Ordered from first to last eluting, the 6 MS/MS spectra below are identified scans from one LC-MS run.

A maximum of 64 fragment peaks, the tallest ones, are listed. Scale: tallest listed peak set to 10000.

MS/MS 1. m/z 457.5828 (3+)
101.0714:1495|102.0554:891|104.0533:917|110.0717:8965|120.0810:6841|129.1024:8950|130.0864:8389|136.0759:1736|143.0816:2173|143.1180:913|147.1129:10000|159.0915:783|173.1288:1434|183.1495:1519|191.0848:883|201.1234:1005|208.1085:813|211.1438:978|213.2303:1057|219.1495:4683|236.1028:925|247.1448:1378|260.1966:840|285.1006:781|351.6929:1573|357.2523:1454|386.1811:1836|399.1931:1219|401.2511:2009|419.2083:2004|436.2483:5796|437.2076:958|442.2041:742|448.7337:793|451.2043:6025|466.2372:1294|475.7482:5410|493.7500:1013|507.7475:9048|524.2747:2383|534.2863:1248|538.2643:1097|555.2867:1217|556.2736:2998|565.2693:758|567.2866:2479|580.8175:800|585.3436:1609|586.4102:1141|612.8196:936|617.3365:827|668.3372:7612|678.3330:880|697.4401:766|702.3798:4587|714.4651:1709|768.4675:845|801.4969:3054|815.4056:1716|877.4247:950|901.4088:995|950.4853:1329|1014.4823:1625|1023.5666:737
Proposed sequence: HM[+15.9949]ESRIMIPLK
Conf.: 95%
Also possible: n/a
Annotated peaks: immonium E = 102.0554, immonium M = 104.0533, immonium H = 110.0717, y1-H2O = 129.1024, y1-NH3 = 130.0864, y1 = 147.1129, y2 = 260.1966, b2 = 285.1006, y3 = 357.2523, precursor-CH4SO^3+ = 436.2483, b7-H2O^2+ = 442.2041, b7^2+ = 451.2043, b8^2+ = 507.7475, b9^2+ = 556.2736, y10-CH4SO^2+ = 585.3436, b10^2+ = 612.8196, y10^2+ = 617.3365, y6-NH3 = 697.4401, y6 = 714.4651, b7 = 901.4088, b8-CH4SO = 950.4853, b8 = 1014.4823

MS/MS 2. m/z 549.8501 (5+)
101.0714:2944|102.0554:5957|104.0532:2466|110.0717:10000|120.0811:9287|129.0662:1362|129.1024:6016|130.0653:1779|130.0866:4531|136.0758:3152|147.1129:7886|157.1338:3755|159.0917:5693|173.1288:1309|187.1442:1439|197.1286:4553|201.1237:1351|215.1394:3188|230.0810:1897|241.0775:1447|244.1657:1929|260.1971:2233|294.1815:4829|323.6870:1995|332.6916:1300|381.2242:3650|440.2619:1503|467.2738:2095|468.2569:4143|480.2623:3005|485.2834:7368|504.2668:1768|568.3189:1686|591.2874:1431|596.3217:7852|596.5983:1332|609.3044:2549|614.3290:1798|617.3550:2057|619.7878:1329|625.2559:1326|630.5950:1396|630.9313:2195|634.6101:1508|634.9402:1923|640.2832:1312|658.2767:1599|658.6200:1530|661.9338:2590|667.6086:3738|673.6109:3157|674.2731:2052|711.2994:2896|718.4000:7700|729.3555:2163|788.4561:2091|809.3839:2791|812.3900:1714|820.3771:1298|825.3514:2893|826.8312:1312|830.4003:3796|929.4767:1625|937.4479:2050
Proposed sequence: EIRSQLECHSDQNMHQAEEWFK
Conf.: 90%
Also possible: n/a
Annotated peaks: immonium Q = 101.0714, a1 = 102.0554, immonium M = 104.0532, immonium H = 110.0717, immonium F = 120.0811, y1-H2O = 129.1024, y1-NH3 = 130.0866, y1 = 147.1129, immonium W = 159.0917, a2 = 215.1394, internal CH = 241.0775, y2 = 294.1815, b3-H2O = 381.2242, b4-H2O = 468.2569, y3 = 480.2623, internal IRSQ = 485.2834, y4-H2O = 591.2874, b5-H2O = 596.3217, y4 = 609.3044, b5 = 614.3290, y15^3+ = 630.5950, y15^3+ 13C = 630.9313, y16^3+ = 673.6109, y17^3+ = 711.2994, y6 = 809.3839, y13^2+ = 825.3514, y7 = 937.4479

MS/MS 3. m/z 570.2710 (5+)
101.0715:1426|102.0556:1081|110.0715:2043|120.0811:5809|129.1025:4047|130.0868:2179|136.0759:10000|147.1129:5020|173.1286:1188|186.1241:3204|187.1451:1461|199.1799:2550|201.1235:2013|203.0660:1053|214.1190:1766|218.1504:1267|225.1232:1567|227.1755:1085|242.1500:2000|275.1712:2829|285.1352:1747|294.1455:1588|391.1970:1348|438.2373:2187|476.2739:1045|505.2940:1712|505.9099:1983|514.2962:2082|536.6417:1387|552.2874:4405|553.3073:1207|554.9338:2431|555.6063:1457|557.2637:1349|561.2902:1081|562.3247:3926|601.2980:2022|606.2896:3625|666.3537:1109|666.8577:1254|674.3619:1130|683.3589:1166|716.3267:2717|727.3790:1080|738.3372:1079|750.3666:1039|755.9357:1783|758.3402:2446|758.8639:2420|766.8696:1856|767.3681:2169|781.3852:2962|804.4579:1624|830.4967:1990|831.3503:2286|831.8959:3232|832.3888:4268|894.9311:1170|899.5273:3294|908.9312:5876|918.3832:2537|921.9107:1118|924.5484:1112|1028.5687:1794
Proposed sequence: FHARTGMIESNRDFPGLSDDYYGAK
Conf.: 99%
Also possible: n/a
Annotated peaks: immonium E = 102.0556, immonium H = 110.0715, immonium F = 120.0811, y1-H2O = 129.1025, y1-NH3 = 130.0868, immonium Y = 136.0759, y1 = 147.1129, y2-NH3 = 201.1235, internal SD = 203.0660, y2 = 218.1504, y3 = 275.1712, b2 = 285.1352, y4 = 438.2373, b13^3+ = 505.9099, b14^3+ = 554.9338, b10-NH3^2+ = 557.2637, y5 = 601.2980, b16^3+ = 606.2896, y6 = 716.3267, y7 = 831.3503, b14^2+ = 831.8959, b16^2+ = 908.9312, y8 = 918.3832

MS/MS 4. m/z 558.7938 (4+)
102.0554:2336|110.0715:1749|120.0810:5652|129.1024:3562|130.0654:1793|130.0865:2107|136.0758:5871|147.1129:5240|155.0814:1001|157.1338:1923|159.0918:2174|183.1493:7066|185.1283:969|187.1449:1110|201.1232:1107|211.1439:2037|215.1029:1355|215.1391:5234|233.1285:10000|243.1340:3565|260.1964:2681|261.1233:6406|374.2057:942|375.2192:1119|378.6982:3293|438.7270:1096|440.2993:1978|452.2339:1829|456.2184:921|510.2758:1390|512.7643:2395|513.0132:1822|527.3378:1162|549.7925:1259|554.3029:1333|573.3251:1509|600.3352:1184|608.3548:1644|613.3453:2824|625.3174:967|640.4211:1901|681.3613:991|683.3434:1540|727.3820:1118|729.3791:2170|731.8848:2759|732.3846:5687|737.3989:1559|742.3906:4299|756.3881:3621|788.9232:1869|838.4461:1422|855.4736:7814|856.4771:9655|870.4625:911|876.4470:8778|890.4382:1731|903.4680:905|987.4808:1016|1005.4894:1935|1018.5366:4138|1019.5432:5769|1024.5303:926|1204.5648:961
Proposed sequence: LAPGGHVGRFCIWTESAFRK
Conf.: 90%
Also possible: n/a
Annotated peaks: immonium E = 102.0554, immonium H = 110.0715, immonium F = 120.0810, y1-H2O = 129.1024, y1-NH3 = 130.0865, y1 = 147.1129, a2 = 157.1338, immonium W = 159.0918, b2 = 185.1283, y8^2+ = 512.7643, y5 = 608.3548, y18^3+ = 683.3434, y6 = 737.3989, y7 = 838.4461, y8 = 1024.5303

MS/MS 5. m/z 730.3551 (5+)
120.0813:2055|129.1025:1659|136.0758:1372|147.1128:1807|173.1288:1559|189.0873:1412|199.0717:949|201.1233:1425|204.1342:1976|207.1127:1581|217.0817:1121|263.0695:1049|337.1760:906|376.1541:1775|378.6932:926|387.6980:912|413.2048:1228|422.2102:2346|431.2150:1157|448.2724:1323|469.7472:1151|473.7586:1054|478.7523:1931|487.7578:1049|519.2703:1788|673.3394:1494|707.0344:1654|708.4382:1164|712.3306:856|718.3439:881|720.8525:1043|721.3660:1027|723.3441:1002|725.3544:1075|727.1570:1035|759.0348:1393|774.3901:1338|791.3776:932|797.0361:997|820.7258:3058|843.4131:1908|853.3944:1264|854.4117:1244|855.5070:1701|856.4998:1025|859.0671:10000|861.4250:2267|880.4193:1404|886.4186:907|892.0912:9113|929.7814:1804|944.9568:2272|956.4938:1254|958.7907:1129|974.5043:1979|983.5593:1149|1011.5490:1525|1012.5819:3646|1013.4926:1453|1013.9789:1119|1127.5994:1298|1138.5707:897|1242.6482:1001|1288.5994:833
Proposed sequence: SFRQPGTSLVDADTFHHQVRDDIFSSLEEEGK
Conf.: 90%
Also possible: n/a
Annotated peaks: immonium F = 120.0813, y1-H2O = 129.1025, y1 = 147.1128, internal SL-CO = 173.1288, internal TS = 189.0873, internal DT-H2O = 199.0717, internal SL = 201.1233, y2 = 204.1342, a2 = 207.1127, internal DT = 217.0817, b6^2+ = 337.1760, b7-H2O^2+ = 378.6932, b7^2+ = 387.6980, b8-H2O^2+ = 422.2102, b8^2+ = 431.2150, b9-H2O^2+ = 478.7523, b9^2+ = 487.7578, b4 = 519.2703, b6 = 673.3394, b7 = 774.3901, y7 = 791.3776, y20^3+ = 797.0361, y21^3+ = 820.7258, b8-H2O = 843.4131, y22^3+ = 859.0671, b8 = 861.4250, b16^2+ = 880.4193, y23^3+ = 892.0912, y24^3+ = 929.7814, y16^2+ = 944.9568, b9-H2O = 956.4938, y25^3+ = 958.7907, b9 = 974.5043, y17^2+ = 1013.4926, y10 = 1138.5707

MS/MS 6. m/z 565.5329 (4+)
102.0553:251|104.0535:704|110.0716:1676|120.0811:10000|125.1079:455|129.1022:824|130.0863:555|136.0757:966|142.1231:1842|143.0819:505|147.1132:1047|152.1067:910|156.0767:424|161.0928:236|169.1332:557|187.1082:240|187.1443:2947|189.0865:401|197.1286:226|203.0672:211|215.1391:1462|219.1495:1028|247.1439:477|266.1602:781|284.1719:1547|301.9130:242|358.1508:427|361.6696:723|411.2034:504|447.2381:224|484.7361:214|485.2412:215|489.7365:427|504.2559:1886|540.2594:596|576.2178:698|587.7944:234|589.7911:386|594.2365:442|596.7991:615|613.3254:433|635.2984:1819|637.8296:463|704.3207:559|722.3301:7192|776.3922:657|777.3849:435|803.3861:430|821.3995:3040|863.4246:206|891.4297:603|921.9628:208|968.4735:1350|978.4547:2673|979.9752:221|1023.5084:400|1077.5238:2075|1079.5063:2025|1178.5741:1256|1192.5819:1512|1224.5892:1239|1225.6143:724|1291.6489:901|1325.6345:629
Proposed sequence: LTSDYLREVDVFVSMGYHK
Conf.: 99%
Also possible: n/a
Annotated peaks: immonium E = 102.0553, immonium M = 104.0535, immonium H = 110.0716, immonium F = 120.0811, y1-H2O = 129.1022, y1-NH3 = 130.0863, immonium Y = 136.0757, y1 = 147.1132, internal TS-CO = 161.0928, internal VS = 187.1082, a2 = 187.1443, internal TS = 189.0865, b2-H2O = 197.1286, internal SD = 203.0672, b2 = 215.1391, internal VF-CO = 219.1495, internal VF = 247.1439, y2-H2O = 266.1602, y2 = 284.1719, internal GYH = 358.1508, y6^2+ = 361.6696, y7^2+ = 411.2034, y3 = 447.2381, y8^2+ = 484.7361, y8^2+ 13C = 485.2412, y4 = 504.2559, b10-H2O^2+ = 587.7944, b10^2+ = 596.7991, y5 = 635.2984, y6-H2O = 704.3207, y6 = 722.3301, y7-H2O = 803.3861, y7 = 821.3995, y15^2+ = 921.9628, y8 = 968.4735, b17-NH3^2+ = 979.9752, b10 = 1192.5819, b11 = 1291.6489

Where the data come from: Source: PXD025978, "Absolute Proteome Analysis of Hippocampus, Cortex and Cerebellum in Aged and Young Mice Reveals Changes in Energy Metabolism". In terms of species, the sample is from Mus musculus. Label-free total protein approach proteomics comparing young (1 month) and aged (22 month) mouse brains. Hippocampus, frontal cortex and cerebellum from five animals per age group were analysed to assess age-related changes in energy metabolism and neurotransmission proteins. The digesting enzyme was trypsin. Fragmentation by HCD; spectra measured on Q Exactive HF.